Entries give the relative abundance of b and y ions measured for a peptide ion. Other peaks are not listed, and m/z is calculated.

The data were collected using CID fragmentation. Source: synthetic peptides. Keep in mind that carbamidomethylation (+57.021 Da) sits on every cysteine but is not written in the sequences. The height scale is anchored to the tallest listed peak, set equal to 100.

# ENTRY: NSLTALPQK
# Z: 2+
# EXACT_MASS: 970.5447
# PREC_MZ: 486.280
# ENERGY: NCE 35
peak 147.113 4 <y1>
peak 202.082 16 <b2>
peak 275.171 2 <y2>
peak 315.166 42 <b3>
peak 329.200 21 <y6²⁺>
peak 372.224 53 <y3>
peak 385.742 6 <y7²⁺>
peak 416.214 22 <b4>
peak 429.258 9 <y8²⁺>
peak 556.345 31 <y5>
peak 600.335 25 <b6>
peak 657.393 100 <y6>
peak 697.388 1 <b7>
peak 770.477 45 <y7>
peak 825.446 16 <b8>
peak 857.509 2 <y8>

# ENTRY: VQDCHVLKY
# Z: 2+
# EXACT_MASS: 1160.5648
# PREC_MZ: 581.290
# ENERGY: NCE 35
peak 182.081 1 <y1>
peak 228.134 12 <b2>
peak 310.176 27 <y2>
peak 343.161 7 <b3>
peak 423.260 15 <y3>
peak 426.705 1 <b7²⁺>
peak 467.726 5 <y7²⁺>
peak 490.753 53 <b8²⁺>
peak 503.192 2 <b4>
peak 522.329 14 <y4>
peak 531.755 17 <y8²⁺>
peak 640.251 9 <b5>
peak 659.388 13 <y5>
peak 739.319 31 <b6>
peak 819.418 13 <y6>
peak 852.403 100 <b7>
peak 934.445 44 <y7>
peak 980.498 4 <b8>
peak 1062.504 2 <y8>

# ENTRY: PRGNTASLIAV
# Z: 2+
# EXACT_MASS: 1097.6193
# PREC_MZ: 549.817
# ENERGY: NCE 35
peak 189.123 14 <y2>
peak 254.161 2 <b2>
peak 302.207 5 <y3>
peak 342.675 2 <b7²⁺>
peak 399.217 48 <b8²⁺>
peak 415.292 2 <y4>
peak 455.759 100 <b9²⁺>
peak 491.277 99 <b10²⁺>
peak 502.324 2 <y5>
peak 526.273 4 <b5>
peak 597.310 8 <b6>
peak 684.342 7 <b7>
peak 797.426 56 <b8>
peak 910.510 42 <b9>
peak 981.548 5 <b10>

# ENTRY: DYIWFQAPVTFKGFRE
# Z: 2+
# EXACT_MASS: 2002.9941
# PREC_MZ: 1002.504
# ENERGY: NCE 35
peak 392.182 8 <b3>
peak 451.230 2 <y3>
peak 492.269 3 <y8²⁺>
peak 508.251 16 <y4>
peak 540.795 1 <y9²⁺>
peak 576.314 3 <y10²⁺>
peak 578.261 11 <b4>
peak 636.346 8 <y5>
peak 640.343 3 <y11²⁺>
peak 713.878 7 <y12²⁺>
peak 725.329 9 <b5>
peak 748.882 2 <b12²⁺>
peak 777.393 3 <b13²⁺>
peak 783.415 11 <y6>
peak 806.917 41 <y13²⁺>
peak 850.927 4 <b14²⁺>
peak 853.388 8 <b6>
peak 863.459 19 <y14²⁺>
peak 884.462 20 <y7>
peak 924.425 20 <b7>
peak 928.978 31 <b15²⁺>
peak 944.991 40 <y15²⁺>
peak 983.531 6 <y8>
peak 1021.478 2 <b8>
peak 1080.584 100 <y9>
peak 1120.546 3 <b9>
peak 1151.621 57 <y10>
peak 1221.594 3 <b10>
peak 1279.679 40 <y11>
peak 1368.662 2 <b11>
peak 1426.748 30 <y12>
peak 1612.827 12 <y13>
peak 1700.847 1 <b14>

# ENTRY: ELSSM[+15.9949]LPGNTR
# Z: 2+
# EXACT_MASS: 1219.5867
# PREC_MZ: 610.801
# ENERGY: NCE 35
peak 243.134 2 <b2>
peak 276.167 4 <y2>
peak 330.166 2 <b3>
peak 390.210 2 <y3>
peak 402.705 2 <y7²⁺>
peak 417.198 2 <b4>
peak 446.221 4 <y8²⁺>
peak 447.231 4 <y4>
peak 489.737 17 <y9²⁺>
peak 544.284 100 <y5>
peak 546.279 28 <y10²⁺>
peak 564.233 6 <b5>
peak 657.368 28 <y6>
peak 677.317 11 <b6>
peak 774.370 2 <b7>
peak 804.403 11 <y7>
peak 891.435 5 <y8>
peak 978.467 7 <y9>
peak 1046.482 1 <b10>

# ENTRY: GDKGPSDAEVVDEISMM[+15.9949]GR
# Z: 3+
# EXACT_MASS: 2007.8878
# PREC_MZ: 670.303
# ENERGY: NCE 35
peak 232.140 6 <y2>
peak 255.612 2 <y4²⁺>
peak 301.151 2 <b3>
peak 329.146 1 <b7²⁺>
peak 355.670 3 <y6²⁺>
peak 358.172 3 <b4>
peak 379.176 16 <y3>
peak 420.191 2 <y7²⁺>
peak 429.185 3 <b9²⁺>
peak 455.225 2 <b5>
peak 477.705 4 <y8²⁺>
peak 478.720 8 <b10²⁺>
peak 510.216 46 <y4>
peak 527.239 11 <y9²⁺>
peak 528.254 16 <b11²⁺>
peak 542.257 7 <b6>
peak 576.773 14 <y10²⁺>
peak 585.767 18 <b12²⁺>
peak 597.248 100 <y5>
peak 641.294 10 <y11²⁺>
peak 650.289 50 <b13²⁺>
peak 657.284 18 <b7>
peak 706.831 55 <b14²⁺>
peak 710.332 29 <y6>
peak 728.321 5 <b8>
peak 734.326 3 <y13²⁺>
peak 750.347 29 <b15²⁺>
peak 777.842 4 <y14²⁺>
peak 815.867 12 <b16²⁺>
peak 826.369 3 <y15²⁺>
peak 839.375 20 <y7>
peak 854.879 3 <y16²⁺>
peak 857.364 15 <b9>
peak 889.385 22 <b17²⁺>
peak 917.895 8 <b18²⁺>
peak 918.927 2 <y17²⁺>
peak 954.402 27 <y8>
peak 956.432 16 <b10>
peak 1053.470 8 <y9>
peak 1055.500 7 <b11>
peak 1152.539 1 <y10>
peak 1170.527 2 <b12>
peak 1299.570 3 <b13>

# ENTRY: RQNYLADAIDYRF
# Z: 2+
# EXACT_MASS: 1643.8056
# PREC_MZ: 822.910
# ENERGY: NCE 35
peak 322.187 1 <y2>
peak 450.217 2 <y7²⁺>
peak 485.251 84 <y3>
peak 485.735 25 <y8²⁺>
peak 600.278 2 <y4>
peak 675.357 2 <b5>
peak 740.371 25 <b12²⁺>
peak 746.394 2 <b6>
peak 784.399 34 <y6>
peak 861.421 45 <b7>
peak 899.426 2 <y7>
peak 932.458 2 <b8>
peak 1045.542 4 <b9>
peak 1160.569 100 <b10>
peak 1323.633 2 <b11>
peak 1488.712 1 <y12>

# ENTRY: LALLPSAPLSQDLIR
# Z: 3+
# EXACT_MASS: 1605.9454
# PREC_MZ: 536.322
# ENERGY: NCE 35
peak 175.119 3 <y1>
peak 185.128 5 <b2>
peak 288.203 3 <y2>
peak 298.213 17 <b3>
peak 366.206 5 <y6²⁺>
peak 401.287 4 <y3>
peak 411.297 40 <b4>
peak 422.748 1 <y7²⁺>
peak 471.274 21 <y8²⁺>
peak 506.793 1 <y9²⁺>
peak 508.349 7 <b5>
peak 516.314 9 <y4>
peak 595.381 5 <b6>
peak 598.835 100 <y11²⁺>
peak 644.373 5 <y5>
peak 655.377 12 <y12²⁺>
peak 666.419 6 <b7>
peak 711.919 19 <y13²⁺>
peak 731.405 11 <y6>
peak 747.438 2 <y14²⁺>
peak 844.489 2 <y7>
peak 941.541 3 <y8>